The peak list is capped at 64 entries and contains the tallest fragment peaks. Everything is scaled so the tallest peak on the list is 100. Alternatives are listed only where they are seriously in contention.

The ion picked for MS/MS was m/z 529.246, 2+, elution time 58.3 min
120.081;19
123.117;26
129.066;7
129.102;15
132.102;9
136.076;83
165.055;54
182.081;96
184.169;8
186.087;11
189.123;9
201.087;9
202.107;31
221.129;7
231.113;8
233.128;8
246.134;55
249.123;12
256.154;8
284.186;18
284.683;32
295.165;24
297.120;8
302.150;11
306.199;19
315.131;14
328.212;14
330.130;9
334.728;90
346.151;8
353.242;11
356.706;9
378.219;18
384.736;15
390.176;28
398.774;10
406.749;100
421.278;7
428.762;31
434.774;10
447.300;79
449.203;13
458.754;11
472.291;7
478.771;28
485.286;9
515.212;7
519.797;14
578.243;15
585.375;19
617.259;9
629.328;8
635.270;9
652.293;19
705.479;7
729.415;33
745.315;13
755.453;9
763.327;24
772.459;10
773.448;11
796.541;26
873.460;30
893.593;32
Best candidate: FTAEEGQLY
Confidence in the match: 99%
Elemental formula: C48H68N10O17
Monoisotopic mass: 1056.4764 Da
Bonds covered: 6 of 8
Organism: Homo sapiens
Neutral mass: 1056.477 Da
Stretches of unproven order: F1-T2, A3-E4
Peak labels:
  182.08 y1 +Y
  295.17 y2 +L
  249.12 b2 +FT
  449.20 b4 +AE
  578.24 b5 +E
  635.27 b6 +G
  763.33 b7 +Q
  231.11 b2-H2O
  302.15 b3-H2O
  617.26 b6-H2O
  745.32 b7-H2O
  221.13 a2
  297.12 int(EGQ-H2O)
  315.13 int(EGQ)
  330.13 int(AEE)
  120.08 Imm-F
  136.08 Imm-Y

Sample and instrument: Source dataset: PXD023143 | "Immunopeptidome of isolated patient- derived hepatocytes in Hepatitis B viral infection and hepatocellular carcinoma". Sample organism: Homo sapiens. Experimental condition: extract: HLA-I bound peptides (immunoprecipitation). The samples were not digested with a protease. The mass spectrometer used was Orbitrap Fusion Lumos, with HCD as the fragmentation method.